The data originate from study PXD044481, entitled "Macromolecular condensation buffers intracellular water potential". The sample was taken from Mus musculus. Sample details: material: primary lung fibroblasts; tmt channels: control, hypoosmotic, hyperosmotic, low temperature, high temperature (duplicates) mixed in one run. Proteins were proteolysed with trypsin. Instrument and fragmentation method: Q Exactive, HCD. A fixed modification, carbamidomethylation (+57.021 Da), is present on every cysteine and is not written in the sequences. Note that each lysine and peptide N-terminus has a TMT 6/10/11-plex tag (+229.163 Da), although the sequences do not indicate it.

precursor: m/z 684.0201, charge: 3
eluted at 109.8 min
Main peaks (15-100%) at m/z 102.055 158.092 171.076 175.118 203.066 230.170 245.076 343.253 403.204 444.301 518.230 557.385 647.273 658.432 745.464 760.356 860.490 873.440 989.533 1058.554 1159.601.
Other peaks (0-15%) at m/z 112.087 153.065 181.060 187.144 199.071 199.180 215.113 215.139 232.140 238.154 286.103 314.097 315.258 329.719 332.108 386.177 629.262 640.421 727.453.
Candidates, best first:
- LTLTSDESTLIEDGNGR (99%)
PTMs: only the fixed ones
Molecular formula: C82[13C]4H145N22[15N]O34
Precursor error: -2.2 ppm
Matched intensity: 91%
Protein match: Serine incorporator 1 (Serinc1, Q9QZI8)
Taxon: Mus musculus
Order not shown by the fragments: S8-T9, G14-N15
Peak assignments:
y4	403.204
y7	760.356
b6	860.490
y6	647.273
b3	557.385
b4	658.432
imm E	102.055
y5	518.230
b2	444.301
b1	343.253
int(DE)	245.076
b7	989.533
b5	745.464
cleaved tag	230.170
b9-H2O	1159.601
y1	175.118
y8	873.440
y1-NH3	158.092
int(SD)	203.066
b8-H2O	1058.554
int(TL)	215.139
int(TL-CO)	187.144
y6-H2O	629.262
int(SDE-H2O)	314.097
b4-H2O	640.421
b5-H2O	727.453
int(SDE)	332.108
y2	232.140
a1	315.258
y4-NH3	386.177
imm R-NH3	112.087
y2-NH3	215.113